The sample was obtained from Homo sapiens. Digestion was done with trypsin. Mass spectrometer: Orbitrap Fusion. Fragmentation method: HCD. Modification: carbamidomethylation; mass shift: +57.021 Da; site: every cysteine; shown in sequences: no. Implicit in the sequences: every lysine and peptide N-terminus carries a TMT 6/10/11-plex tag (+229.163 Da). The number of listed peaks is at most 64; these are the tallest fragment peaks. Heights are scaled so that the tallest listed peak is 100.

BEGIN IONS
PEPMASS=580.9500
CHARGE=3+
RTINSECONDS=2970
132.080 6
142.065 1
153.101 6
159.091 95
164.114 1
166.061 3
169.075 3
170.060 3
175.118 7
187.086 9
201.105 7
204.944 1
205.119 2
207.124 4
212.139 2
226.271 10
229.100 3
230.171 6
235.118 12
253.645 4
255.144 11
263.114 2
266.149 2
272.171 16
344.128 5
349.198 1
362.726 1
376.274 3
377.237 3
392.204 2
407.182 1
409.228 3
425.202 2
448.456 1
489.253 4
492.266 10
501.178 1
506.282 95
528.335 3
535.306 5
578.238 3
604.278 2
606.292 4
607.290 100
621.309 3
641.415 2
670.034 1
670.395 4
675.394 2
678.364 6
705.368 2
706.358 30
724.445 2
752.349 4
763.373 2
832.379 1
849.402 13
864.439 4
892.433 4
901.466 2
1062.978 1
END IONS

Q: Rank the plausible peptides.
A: FDDVWPMDPHPR, probability 0.99

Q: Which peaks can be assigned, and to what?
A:
b3+	607.290
immonium W	159.091
y4+	506.282
b4+	706.358
y2+	272.171
y7+	849.402
int PH	235.118
y2-NH3+	255.144
b2+	492.266
y1+	175.118
int PM-CO	201.105
a4+	678.364
whole tag	230.171
int PMD	344.128
y6+	752.349
b5+	892.433
a5+	864.439
y4-NH3+	489.253
int PH-CO	207.124
y4++	253.645
y5+	621.309
y3+	409.228
int PMDPH	578.238
int PM	229.100
b1+	377.237
y7++	425.202
y3++	205.119
y3-NH3+	392.204
y5-NH3+	604.278
y7-NH3+	832.379

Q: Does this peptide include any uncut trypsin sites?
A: The peptide contains none.

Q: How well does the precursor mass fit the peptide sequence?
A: The deviation from the calculated m/z of 580.9504 is -0.6 ppm.